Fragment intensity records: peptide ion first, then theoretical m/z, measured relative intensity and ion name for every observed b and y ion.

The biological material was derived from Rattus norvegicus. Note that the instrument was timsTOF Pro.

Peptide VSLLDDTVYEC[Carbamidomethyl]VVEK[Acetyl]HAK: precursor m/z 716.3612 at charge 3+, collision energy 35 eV
> (300.192,159) <b3>
> (355.209,171) <y3>
> (377.216,265) <y6²⁺>
> (413.276,129) <b4>
> (426.751,188) <y7²⁺>
> (506.766,250) <y8²⁺>
> (525.314,245) <y4>
> (528.303,151) <b5>
> (571.287,193) <y9²⁺>
> (652.819,312) <y10²⁺>
> (654.357,312) <y5>
> (702.353,139) <y11²⁺>
> (744.377,292) <b7>
> (752.877,191) <y12²⁺>
> (753.425,292) <y6>
> (810.390,216) <y13²⁺>
> (843.446,136) <b8>
> (852.494,144) <y7>
> (867.904,498) <y14²⁺>
> (924.446,999) <y15²⁺>
> (980.988,226) <y16²⁺>
> (1006.509,89) <b9>
> (1012.524,156) <y8>
> (1024.504,298) <y17²⁺>
> (1135.552,84) <b10>
> (1141.567,117) <y9>
> (1304.630,62) <y10>
> (1403.699,146) <y11>

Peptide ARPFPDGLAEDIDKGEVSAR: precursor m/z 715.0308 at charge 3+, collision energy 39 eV
> (228.146,178) <b2>
> (333.188,42) <y3>
> (371.188,258) <b7²⁺>
> (373.711,226) <y7²⁺>
> (427.730,224) <b8²⁺>
> (431.225,141) <y8²⁺>
> (432.257,268) <y4>
> (463.248,766) <b9²⁺>
> (472.267,219) <b4>
> (487.767,270) <y9²⁺>
> (527.769,328) <b10²⁺>
> (545.280,305) <y10²⁺>
> (561.299,131) <y5>
> (569.319,198) <b5>
> (585.283,339) <b11²⁺>
> (609.802,358) <y11²⁺>
> (618.321,999) <y6>
> (641.825,191) <b12²⁺>
> (645.320,277) <y12²⁺>
> (684.346,215) <b6>
> (699.338,134) <b13²⁺>
> (701.862,134) <y13²⁺>
> (730.373,286) <y14²⁺>
> (741.368,270) <b7>
> (746.416,457) <y7>
> (763.386,155) <b14²⁺>
> (787.886,118) <y15²⁺>
> (791.897,238) <b15²⁺>
> (836.413,325) <y16²⁺>
> (854.452,346) <b8>
> (856.418,150) <b16²⁺>
> (861.442,581) <y8>
> (905.952,166) <b17²⁺>
> (909.947,67) <y17²⁺>
> (925.489,134) <b9>
> (949.468,134) <b18²⁺>
> (958.473,187) <y18²⁺>
> (974.527,90) <y9>
> (1054.532,88) <b10>
> (1089.553,194) <y10>
> (1169.559,191) <b11>
> (1218.596,74) <y11>
> (1282.643,231) <b12>
> (1289.633,166) <y12>
> (1397.670,44) <b13>
> (1574.766,120) <y15>

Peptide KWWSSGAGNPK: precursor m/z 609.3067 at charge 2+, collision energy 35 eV
> (244.166,510) <y2>
> (315.182,744) <b2>
> (415.230,700) <y4>
> (501.261,474) <b3>
> (543.289,627) <y6>
> (630.321,284) <y7>
> (675.325,365) <b5>
> (717.353,999) <y8>
> (803.383,277) <b7>
> (903.432,139) <y9>
> (974.448,525) <b9>
> (1089.511,408) <y10>

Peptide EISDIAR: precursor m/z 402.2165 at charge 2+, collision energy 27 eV
> (246.156,201) <y2>
> (359.240,243) <y3>
> (474.267,354) <y4>
> (561.299,999) <y5>
> (674.383,159) <y6>

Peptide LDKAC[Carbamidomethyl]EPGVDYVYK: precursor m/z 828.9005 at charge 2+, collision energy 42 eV
> (229.118,85) <b2>
> (310.176,170) <y2>
> (357.213,183) <b3>
> (409.245,248) <y3>
> (428.250,414) <b4>
> (572.308,331) <y4>
> (588.281,301) <b5>
> (687.335,161) <y5>
> (717.324,774) <b6>
> (786.403,49) <y6>
> (814.376,96) <b7>
> (843.425,54) <y7>
> (871.398,60) <b8>
> (940.477,999) <y8>
> (970.466,108) <b9>
> (1069.520,170) <y9>
> (1085.493,261) <b10>
> (1229.551,144) <y10>
> (1248.557,105) <b11>
> (1300.588,127) <y11>
> (1347.625,80) <b12>
> (1428.683,51) <y12>
> (1510.688,68) <b13>

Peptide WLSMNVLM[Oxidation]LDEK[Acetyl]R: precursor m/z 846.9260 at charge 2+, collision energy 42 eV
> (300.171,640) <b2>
> (345.224,739) <y2>
> (387.203,890) <b3>
> (474.267,500) <y3>
> (589.294,608) <y4>
> (632.286,782) <b5>
> (702.378,402) <y5>
> (731.354,999) <b6>
> (844.439,304) <b7>
> (849.413,576) <y6>
> (962.498,597) <y7>
> (1061.566,326) <y8>
> (1175.609,662) <y9>
> (1306.649,109) <y10>
> (1393.681,130) <y11>

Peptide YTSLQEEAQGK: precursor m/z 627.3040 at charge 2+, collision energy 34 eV
> (352.150,999) <b3>
> (532.273,376) <y5>
> (661.315,537) <y6>
> (722.336,451) <b6>
> (789.374,730) <y7>
> (902.458,376) <y8>
> (989.490,473) <y9>
> (1050.474,806) <b9>
> (1090.537,344) <y10>